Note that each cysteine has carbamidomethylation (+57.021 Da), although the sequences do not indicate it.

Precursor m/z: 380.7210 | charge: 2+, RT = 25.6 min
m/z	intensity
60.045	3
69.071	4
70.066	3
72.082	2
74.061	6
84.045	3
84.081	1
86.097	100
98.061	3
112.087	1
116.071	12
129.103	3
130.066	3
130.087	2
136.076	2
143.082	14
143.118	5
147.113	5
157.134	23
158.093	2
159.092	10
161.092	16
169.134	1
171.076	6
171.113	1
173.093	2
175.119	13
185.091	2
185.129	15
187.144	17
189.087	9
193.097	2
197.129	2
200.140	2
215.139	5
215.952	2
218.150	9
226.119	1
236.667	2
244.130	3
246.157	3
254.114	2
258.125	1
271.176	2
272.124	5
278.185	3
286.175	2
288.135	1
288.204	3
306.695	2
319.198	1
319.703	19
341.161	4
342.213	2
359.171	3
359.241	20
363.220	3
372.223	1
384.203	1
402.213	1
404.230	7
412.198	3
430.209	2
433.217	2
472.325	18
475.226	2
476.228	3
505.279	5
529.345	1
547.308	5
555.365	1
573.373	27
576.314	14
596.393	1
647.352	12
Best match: IAATWAK - secure
Modified residues: none
Elemental formula: C36H57N9O9
Monoisotopic mass: 759.4279 Da
Mass error: -0.6 ppm
Explained intensity: 49%
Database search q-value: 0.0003
Protein match: methylmalonyl-CoA mutase (mutA, Q0RFZ7)
Taxon: Frankia alni
Annotated peaks: 86.10 [immonium L/I], 157.13 [a2], 185.13 [b2], 576.31 [y5], 143.08 [int AA], 647.35 [y6], 159.09 [immonium W], 218.15 [y2], 404.23 [y3], 74.06 [immonium T], 147.11 [y1], 505.28 [y4], 341.16 [int ATW-H2O], 359.17 [int ATW], 244.13 [int AAT], 129.10 [y1-H2O], 130.09 [y1-NH3], 430.21 [int AATW], 173.09 [int AT], 200.14 [y2-H2O], 288.14 [int TW], 226.12 [int AAT-H2O], 84.08 [immonium K-NH3], 258.13 [int WA]

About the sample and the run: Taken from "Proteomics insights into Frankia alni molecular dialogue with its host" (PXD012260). In terms of species, the sample is from Frankia alni ACN14a. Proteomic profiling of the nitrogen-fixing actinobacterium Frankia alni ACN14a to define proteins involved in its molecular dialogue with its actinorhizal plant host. Conditions of this sample: strain: ACN14a. Proteins were cut into peptides with trypsin. Instrument | Q Exactive.